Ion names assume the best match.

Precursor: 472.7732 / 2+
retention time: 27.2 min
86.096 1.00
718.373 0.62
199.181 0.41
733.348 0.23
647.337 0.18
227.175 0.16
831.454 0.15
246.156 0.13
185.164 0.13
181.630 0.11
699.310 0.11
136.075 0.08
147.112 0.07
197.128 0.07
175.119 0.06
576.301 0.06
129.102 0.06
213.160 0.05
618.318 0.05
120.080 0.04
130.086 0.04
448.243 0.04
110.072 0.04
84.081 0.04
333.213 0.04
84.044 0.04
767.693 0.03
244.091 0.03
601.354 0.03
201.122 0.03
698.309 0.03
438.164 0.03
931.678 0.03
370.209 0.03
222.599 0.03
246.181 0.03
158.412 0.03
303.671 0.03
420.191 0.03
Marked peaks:
84.044,imm(Q-NH3)
84.081,imm(K-NH3)
86.096,imm(L/I)
129.102,y1-H2O
130.086,y1-NH3
147.112,y1
199.181,a2
227.175,b2
244.091,internal-QD
246.181,y2
333.213,y3
448.243,y4
576.301,y5
647.337,y6
718.373,y7
831.454,y8
Candidates:
#1 ILAAQDSVK | 99%
PTMs: none; Elemental formula: C41H73N11O14; Calculated mass: 943.5338 Da; Precursor mass error: -2.1 ppm; Cleavages seen: 8 of 8; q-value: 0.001; Measured neutral mass: 943.532 Da; Stretches of unproven order: none

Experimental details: The sample derives from Arabidopsis thaliana. Sample details: genotype: DCS1 overexpression (YFP tag); treatment: immunoprecipitation bait DCS1 (YFP tag). Digestion: trypsin. Run on Orbitrap Fusion, fragmented with HCD.